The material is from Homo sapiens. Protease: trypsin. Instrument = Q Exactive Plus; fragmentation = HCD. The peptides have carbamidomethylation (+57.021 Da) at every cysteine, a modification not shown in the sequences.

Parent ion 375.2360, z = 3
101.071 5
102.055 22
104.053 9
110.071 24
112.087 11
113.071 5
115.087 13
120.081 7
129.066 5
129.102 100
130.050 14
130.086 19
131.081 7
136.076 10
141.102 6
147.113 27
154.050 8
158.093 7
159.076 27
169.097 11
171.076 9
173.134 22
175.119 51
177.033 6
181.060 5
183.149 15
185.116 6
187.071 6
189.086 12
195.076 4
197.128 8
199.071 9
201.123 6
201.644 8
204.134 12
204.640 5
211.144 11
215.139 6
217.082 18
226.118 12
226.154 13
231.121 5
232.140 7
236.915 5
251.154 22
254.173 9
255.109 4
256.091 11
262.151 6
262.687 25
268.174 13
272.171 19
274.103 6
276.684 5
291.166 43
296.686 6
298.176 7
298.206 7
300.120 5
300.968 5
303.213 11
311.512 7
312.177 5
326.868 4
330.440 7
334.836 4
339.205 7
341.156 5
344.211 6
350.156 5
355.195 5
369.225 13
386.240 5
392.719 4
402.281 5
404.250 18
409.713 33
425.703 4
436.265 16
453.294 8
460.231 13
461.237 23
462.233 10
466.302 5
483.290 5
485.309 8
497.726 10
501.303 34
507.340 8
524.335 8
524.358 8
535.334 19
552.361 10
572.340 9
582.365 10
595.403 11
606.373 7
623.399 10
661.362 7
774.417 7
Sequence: KRPAVAPLSGK
Conf.: 0.99
PTMs: none; Chemical formula: C50H90N16O13; Matched intensity: 36%; Bond coverage: 7 of 10; From protein: [F-actin]-monooxygenase MICAL3 (MICAL3, Q7RTP6); Precursor neutral mass: 1122.686 Da
Peak identities:
| m/z | ion |
|---|---|
| 112.087 | Imm-R-17 |
| 129.102 | y_1-18 |
| 130.086 | y_1-17 |
| 147.113 | y_1 |
| 204.134 | y_2 |
| 251.154 | y_5^2 |
| 268.174 | b_2-17 |
| 276.684 | b_5^2 |
| 291.166 | y_3 |
| 298.176 | int. PLS |
| 339.205 | int. PAVA |
| 355.195 | int. PLSG |
| 386.240 | y_4-18 |
| 404.250 | y_4 |
| 436.265 | b_4-17 |
| 453.294 | b_4 |
| 483.290 | y_5-18 |
| 501.303 | y_5 |
| 535.334 | b_5-17 |
| 552.361 | b_5 |
| 572.340 | y_6 |
| 595.403 | a_6 |
| 606.373 | b_6-17 |
| 623.399 | b_6 |